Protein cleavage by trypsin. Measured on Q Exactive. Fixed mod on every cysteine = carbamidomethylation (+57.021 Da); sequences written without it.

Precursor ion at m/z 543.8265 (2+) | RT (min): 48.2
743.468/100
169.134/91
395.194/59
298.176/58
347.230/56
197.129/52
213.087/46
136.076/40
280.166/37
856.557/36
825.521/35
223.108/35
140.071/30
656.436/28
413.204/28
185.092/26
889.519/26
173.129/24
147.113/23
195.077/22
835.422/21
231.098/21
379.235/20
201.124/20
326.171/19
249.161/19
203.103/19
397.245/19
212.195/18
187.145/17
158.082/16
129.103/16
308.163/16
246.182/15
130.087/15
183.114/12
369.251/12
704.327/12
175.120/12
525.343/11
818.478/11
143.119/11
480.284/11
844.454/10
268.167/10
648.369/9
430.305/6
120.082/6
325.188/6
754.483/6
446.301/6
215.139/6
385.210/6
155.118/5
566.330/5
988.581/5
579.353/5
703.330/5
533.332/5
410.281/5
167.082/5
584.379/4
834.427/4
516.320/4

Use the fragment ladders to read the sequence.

The precursor sits at m/z 543.8265 with charge 2+, so the neutral mass is 1085.638 Da.

Take water plus a proton (19.018) as the start and read the y series from the C-terminus:
y1 147.113: +128.095 = K
y2 246.182: +99.069 = V
y3 347.230: +101.048 = T
y4 446.301: +99.071 = V
y6 656.436: +210.135 = possibly L/I + P
y7 743.468: +87.032 = S
y8 856.557: +113.089 = L/I
Subtract the last y ion from the whole peptide (MH+): 230.09 = possibly E + T

Partial sequence: <gap 230.09>LS<gap 210.135>VTVK. Any L could be I.

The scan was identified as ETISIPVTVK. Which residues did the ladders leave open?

The gap of 230.09 is ET, calculated 230.090.
The gap of 210.135 is IP, calculated 210.137.
Its calculated mass is 1085.633 Da, and the precursor gives 1085.638.

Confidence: near certain, 99%
Annotation: {"y1-H2O": 129.103, "y1-NH3": 130.087, "y1": 147.113, "a2": 203.103, "b2-H2O": 213.087, "b2": 231.098, "y2": 246.182, "internal SIP-H2O": 280.166, "internal SIP": 298.176, "b3-H2O": 326.171, "y3": 347.230, "internal SIPV": 397.245, "b4-H2O": 413.204, "y4": 446.301, "y5-H2O": 525.343, "y6": 656.436, "y7": 743.468, "y8": 856.557}